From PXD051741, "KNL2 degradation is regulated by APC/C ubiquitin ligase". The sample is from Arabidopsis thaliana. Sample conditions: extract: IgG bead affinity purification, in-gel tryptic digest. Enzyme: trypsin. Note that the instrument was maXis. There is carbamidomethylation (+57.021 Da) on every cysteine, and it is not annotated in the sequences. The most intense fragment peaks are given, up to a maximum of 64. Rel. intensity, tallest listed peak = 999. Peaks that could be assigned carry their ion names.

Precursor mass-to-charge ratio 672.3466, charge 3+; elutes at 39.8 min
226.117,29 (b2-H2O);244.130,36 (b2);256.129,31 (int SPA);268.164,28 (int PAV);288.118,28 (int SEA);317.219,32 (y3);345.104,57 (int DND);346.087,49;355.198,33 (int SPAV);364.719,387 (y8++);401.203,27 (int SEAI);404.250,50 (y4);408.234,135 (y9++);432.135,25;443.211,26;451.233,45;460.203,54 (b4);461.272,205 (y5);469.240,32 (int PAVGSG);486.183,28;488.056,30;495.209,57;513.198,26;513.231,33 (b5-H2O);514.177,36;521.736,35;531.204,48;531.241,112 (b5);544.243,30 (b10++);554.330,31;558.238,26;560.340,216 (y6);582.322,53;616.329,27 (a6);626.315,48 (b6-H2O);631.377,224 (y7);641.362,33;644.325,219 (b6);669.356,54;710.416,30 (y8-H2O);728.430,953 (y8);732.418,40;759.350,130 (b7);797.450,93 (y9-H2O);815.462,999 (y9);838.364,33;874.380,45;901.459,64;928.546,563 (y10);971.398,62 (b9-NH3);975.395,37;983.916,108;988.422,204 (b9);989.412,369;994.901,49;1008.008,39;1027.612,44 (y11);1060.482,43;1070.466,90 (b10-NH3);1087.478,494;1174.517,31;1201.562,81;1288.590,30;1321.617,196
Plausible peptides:
1. DKSEAIDNDVISPAVGSGIK, 98%
Modifications: none; Molecular formula: C85H143N23O33; Precursor mass error: -1.9 ppm; Bonds covered: 14 of 19; Measured neutral mass: 2014.018 Da; Residues the ladder does not order: D1-K2, S3-E4, N8-D9, G18-K20